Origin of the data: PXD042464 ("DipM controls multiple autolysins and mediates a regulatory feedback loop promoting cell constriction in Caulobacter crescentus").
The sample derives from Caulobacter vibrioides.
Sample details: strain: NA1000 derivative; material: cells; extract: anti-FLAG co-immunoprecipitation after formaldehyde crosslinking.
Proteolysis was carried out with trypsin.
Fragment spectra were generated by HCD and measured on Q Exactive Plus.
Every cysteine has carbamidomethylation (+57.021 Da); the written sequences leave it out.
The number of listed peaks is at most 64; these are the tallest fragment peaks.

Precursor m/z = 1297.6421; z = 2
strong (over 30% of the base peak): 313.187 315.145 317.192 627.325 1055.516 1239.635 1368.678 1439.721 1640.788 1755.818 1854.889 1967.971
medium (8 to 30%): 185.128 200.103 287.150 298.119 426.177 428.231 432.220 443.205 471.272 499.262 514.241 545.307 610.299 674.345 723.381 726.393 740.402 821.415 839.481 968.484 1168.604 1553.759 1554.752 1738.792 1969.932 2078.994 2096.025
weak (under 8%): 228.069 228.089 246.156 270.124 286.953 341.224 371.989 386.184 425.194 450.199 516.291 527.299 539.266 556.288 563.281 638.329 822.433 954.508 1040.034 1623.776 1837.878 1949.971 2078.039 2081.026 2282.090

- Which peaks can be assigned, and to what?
  m/z 246.156: y2 +AR
m/z 317.192: y3 +A
m/z 432.220: y4 +D
m/z 545.307: y5 +L
m/z 674.345: y6 +E
m/z 821.415: y7 +F
m/z 968.484: y8 +F
m/z 1055.516: y9 +S
m/z 1168.604: y10 +L
m/z 1239.635: y11 +A
m/z 1368.678: y12 +E
m/z 1439.721: y13 +A
m/z 1553.759: y14 +N
m/z 1640.788: y15 +S
m/z 1755.818: y16 +D
m/z 1854.889: y17 +V
m/z 1967.971: y18 +L
m/z 2096.025: y19 +Q
m/z 2282.090: y20 +W
m/z 185.128: b2 +IA
m/z 313.187: b3 +Q
m/z 499.262: b4 +W
m/z 627.325: b5 +Q
m/z 740.402: b6 +L
m/z 839.481: b7 +V
m/z 954.508: b8 +D
m/z 527.299: y5-H2O
m/z 1623.776: y15-NH3
m/z 1738.792: y16-NH3
m/z 1837.878: y17-NH3
m/z 1949.971: y18-H2O
m/z 2078.039: y19-H2O
m/z 2078.994: y19-NH3
m/z 610.299: b5-NH3
m/z 723.381: b6-NH3
m/z 471.272: a4
m/z 200.103: AQ internal
m/z 287.150: QW-CO internal
m/z 315.145: QW internal
m/z 386.184: AQW internal
m/z 428.231: WQL internal
m/z 443.205: QWQ internal
m/z 514.241: AQWQ internal
m/z 556.288: QWQL internal
m/z 1554.752: y14+i

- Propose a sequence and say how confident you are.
  IAQWQLVDSNAEALSFFELDAAR
Probability correct: 0.90
Could also be: none close

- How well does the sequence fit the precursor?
  The error is -4.5 ppm, given a calculated m/z of 1297.6479.

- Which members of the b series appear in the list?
  b2, b3, b4, b5, b6, b7 and b8.

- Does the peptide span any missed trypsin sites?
  The peptide contains none.